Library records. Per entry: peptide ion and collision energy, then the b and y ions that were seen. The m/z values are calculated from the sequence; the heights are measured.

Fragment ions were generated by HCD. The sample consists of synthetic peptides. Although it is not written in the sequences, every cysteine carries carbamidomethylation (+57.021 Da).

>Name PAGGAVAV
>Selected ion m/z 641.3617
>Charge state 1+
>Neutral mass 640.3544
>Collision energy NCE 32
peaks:
169.097 [100] = b2
189.123 [20] = y2
226.119 [100] = b3
283.140 [220] = b4
288.192 [10] = y3
354.177 [1000] = b5
453.246 [470] = b6
524.283 [210] = b7

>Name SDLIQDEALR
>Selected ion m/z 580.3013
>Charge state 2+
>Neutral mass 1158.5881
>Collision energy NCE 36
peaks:
175.119 [330] = y1
203.066 [250] = b2
288.203 [70] = y2
316.150 [420] = b3
359.240 [150] = y3
366.188 [20] = y6^2+
488.283 [330] = y4
603.310 [360] = y5
731.368 [1000] = y6
844.452 [490] = y7
957.536 [90] = y8

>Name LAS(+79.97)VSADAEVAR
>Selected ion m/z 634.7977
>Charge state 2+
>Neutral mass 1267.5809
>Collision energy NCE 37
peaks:
175.119 [180] = y1
185.128 [130] = b2
246.156 [50] = y2
345.224 [120] = y3
352.127 [70] = b3
474.267 [90] = y4
545.304 [510] = y5
660.331 [350] = y6
731.368 [310] = y7
818.400 [1000] = y8
917.469 [130] = y9

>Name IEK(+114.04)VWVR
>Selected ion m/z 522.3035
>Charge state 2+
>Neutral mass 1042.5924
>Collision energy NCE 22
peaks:
175.119 [410] = y1
243.134 [520] = b2
274.187 [180] = y2
401.240 [410] = y5^2+
460.267 [450] = y3
465.761 [430] = y6^2+
485.272 [350] = b3
559.335 [610] = y4
584.340 [280] = b4
770.420 [130] = b5
801.473 [1000] = y5
869.488 [210] = b6
930.516 [370] = y6

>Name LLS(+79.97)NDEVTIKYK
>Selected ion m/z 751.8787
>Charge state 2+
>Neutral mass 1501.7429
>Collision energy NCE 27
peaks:
147.113 [420] = y1
227.175 [410] = b2
310.176 [1000] = y2
394.174 [280] = b3
438.271 [900] = y3
551.355 [320] = y4
555.295 [70] = y9^2+
623.244 [180] = b5
638.795 [790] = y10^2+
652.403 [930] = y5
695.337 [140] = y11^2+
880.514 [520] = y7
995.541 [350] = y8
1109.584 [410] = y9
1276.582 [530] = y10
1356.645 [70] = b11